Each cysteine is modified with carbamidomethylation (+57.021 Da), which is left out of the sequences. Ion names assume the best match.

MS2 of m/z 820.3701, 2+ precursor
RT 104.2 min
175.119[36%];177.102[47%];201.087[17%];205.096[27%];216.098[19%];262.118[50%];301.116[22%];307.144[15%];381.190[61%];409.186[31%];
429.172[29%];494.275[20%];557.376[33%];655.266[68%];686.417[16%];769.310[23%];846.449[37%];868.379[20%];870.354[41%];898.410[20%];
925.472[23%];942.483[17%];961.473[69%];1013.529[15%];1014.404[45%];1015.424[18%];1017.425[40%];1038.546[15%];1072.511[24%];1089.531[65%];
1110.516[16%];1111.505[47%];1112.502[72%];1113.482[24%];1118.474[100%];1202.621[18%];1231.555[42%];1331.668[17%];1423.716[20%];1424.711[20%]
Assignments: 177.102 = a2, 205.096 = b2, 262.118 = b3, 381.190 = a4, 409.186 = b4, 429.172 = y4, 655.266 = y6, 769.310 = y7, 870.354 = y8, 1017.425 = y9, 1118.474 = y10, 1231.555 = y11
Top hit: GFGFITFTNPEHASD, firm, 99%
Formula: C75H102N18O24; Theoretical neutral mass: 1638.7314 Da; Share of listed intensity explained: 42%; Neutral mass: 1638.726 Da

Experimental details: The sample is from Cricetulus griseus. Sample details: strain: CHO-K1 (monoclonal antibody producing); material: cells; medium: SFM-II; treatment: temperature shift to 31 °C. Digestion was done with trypsin. Data were collected with HCD fragmentation on Orbitrap Eclipse.